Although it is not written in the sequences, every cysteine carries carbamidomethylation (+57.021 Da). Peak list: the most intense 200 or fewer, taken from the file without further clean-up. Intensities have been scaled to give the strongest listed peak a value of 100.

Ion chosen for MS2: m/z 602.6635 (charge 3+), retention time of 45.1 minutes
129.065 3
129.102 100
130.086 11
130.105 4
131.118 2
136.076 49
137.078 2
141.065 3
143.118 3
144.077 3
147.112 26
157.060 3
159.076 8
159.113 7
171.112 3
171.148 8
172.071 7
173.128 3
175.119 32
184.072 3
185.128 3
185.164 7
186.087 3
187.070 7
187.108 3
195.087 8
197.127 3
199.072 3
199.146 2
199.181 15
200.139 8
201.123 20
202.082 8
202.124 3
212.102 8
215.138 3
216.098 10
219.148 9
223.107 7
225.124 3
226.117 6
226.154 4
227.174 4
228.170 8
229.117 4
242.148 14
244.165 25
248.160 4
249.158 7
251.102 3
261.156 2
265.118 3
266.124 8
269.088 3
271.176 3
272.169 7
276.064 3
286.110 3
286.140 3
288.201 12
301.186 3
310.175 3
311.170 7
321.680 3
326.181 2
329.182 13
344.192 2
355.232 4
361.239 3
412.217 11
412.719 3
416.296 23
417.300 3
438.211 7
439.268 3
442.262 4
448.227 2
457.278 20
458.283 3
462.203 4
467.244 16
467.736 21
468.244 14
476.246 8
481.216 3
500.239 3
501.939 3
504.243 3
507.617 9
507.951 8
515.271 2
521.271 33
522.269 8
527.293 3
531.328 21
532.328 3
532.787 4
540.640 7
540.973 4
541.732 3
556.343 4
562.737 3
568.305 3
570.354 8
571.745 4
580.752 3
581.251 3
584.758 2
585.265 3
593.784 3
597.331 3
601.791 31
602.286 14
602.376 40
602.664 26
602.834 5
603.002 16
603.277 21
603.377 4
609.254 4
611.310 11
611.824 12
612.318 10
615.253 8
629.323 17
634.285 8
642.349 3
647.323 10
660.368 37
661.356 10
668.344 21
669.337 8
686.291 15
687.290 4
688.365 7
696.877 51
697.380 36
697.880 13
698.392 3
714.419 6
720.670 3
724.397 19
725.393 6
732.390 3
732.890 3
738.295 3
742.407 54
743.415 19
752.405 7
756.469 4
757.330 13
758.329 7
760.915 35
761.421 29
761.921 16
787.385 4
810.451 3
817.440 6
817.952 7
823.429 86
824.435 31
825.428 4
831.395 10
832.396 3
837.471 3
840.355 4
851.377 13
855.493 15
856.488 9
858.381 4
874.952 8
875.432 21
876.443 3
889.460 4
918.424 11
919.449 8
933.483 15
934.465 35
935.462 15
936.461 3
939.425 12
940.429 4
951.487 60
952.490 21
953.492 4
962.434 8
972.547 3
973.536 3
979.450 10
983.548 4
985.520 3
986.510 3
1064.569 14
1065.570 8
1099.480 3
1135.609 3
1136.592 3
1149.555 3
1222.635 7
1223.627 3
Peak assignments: y1 +R = 175.12 | y2 +L = 288.20 | y3 +K = 416.30 | y4 +D = 531.33 | y5 +E = 660.37 | y6 +Y = 823.43 | y6++ = 412.22 | y7 +Q = 951.49 | y7++ = 476.25 | y8 +I = 1064.57 | y8++ = 532.79 | y12++ = 696.88 | y13++ +K = 760.92 | y13+++ = 507.62 | y14++ +V = 810.45 | y14+++ = 540.64 | b2 +AD = 187.07 | b3 +V = 286.14 | b7 = 629.32 | b8 +L = 742.41 | b9 +I = 855.49 | b10 +Q = 983.55 | y2-NH3 = 271.18 | y3-NH3++ = 200.14 | y5-H2O = 642.35 | y5-H2O++ = 321.68 | y7-H2O = 933.48 | y7-NH3 = 934.47 | y7-H2O++ = 467.24 | y7-NH3++ = 467.74 | y12-NH3++ = 688.37 | y13-NH3++ = 752.41 | b7-H2O = 611.31 | b8-H2O = 724.40 | b9-H2O = 837.47 | a2 = 159.08 | prec+++ = 602.66 | int TL-H2O = 197.13 | int LI-CO = 199.18 | int TL = 215.14 | int GGT = 216.10 | int LI = 227.17 | int VK = 228.17 | int IQ = 242.15 | int GGTL = 329.18 | int KGGT = 344.19 | int LIQ = 355.23 | Y immonium = 136.08 | Y immonium iso1 = 137.08 | y6++ iso1 = 412.72 | y3 iso1 = 417.30 | y13+++ iso1 = 507.95 | y4 iso1 = 532.33 | y14+++ iso1 = 540.97 | prec+++ iso1 = 603.00 | y12++ iso1 = 697.38 | y12++ iso2 = 697.88 | b8 iso1 = 743.42 | y13++ iso1 = 761.42 | y13++ iso2 = 761.92 | y6 iso1 = 824.44 | y7-NH3 iso1 = 935.46 | y7-NH3 iso2 = 936.46 | y7 iso1 = 952.49 | y7 iso2 = 953.49 | y8 iso1 = 1065.57
Proposed sequence: ADVKGGTLIQYEDKLR (prob. 99%)
Mods: none
Elemental formula: C79H132N22O26
Calculated mass: 1804.9683 Da
Species: Nasonia vitripennis

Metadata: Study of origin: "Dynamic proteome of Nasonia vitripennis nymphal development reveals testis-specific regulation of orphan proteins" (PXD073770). The sample was prepared from Nasonia vitripennis. enzyme=trypsin. Instrument: Q Exactive HF.